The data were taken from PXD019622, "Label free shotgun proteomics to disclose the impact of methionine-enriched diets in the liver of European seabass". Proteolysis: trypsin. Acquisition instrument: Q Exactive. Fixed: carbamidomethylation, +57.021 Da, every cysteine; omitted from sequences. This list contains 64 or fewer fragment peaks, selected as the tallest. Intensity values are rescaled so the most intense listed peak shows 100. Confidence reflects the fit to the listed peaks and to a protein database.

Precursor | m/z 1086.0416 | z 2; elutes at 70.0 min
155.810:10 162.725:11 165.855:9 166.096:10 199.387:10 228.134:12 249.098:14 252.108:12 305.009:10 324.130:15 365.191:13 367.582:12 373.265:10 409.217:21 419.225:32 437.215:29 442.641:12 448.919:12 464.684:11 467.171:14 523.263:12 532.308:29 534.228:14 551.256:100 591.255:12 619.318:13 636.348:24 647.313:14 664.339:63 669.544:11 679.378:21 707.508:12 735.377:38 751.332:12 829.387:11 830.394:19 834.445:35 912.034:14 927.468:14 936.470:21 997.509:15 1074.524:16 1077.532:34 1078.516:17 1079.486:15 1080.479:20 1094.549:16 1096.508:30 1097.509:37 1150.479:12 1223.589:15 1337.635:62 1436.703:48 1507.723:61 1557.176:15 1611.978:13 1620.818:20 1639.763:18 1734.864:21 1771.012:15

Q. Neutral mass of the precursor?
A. 2170.069 Da, where the mass equals 2 times (m/z − 1.00728).

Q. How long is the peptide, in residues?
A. It contains 20 residues.

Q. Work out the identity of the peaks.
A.
y4	419.225
y5	532.308
y6	679.378
y8	936.470
y10	1094.549
y11	1223.589
y12	1337.635
y13	1436.703
y14	1507.723
y15	1620.818
y16	1734.864
b4	437.215
b5	551.256
b6	664.339
b7	735.377
b8	834.445
b10	1077.532
b15	1639.763
y17-H2O 2+	927.468
b5-NH3	534.228
b6-NH3	647.313
a4	409.217
a5	523.263
a6	636.348
NI internal	228.134
HN internal	252.108
GEH internal	324.130
HNI internal	365.191

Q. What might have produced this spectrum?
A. LGEHNIAVNEGTEQFINSAK - 99%

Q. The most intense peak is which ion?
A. m/z 551.256 is labelled b5, which refers to the first 5 residues (LGEHN), charge 1+.

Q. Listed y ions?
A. y4, y5, y6, y8, y10, y11, y12, y13, y14, y15 and y16.

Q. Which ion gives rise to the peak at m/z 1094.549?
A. The identity of the m/z 1094.549 peak is y10: the last 10 residues (GTEQFINSAK), charge 1+.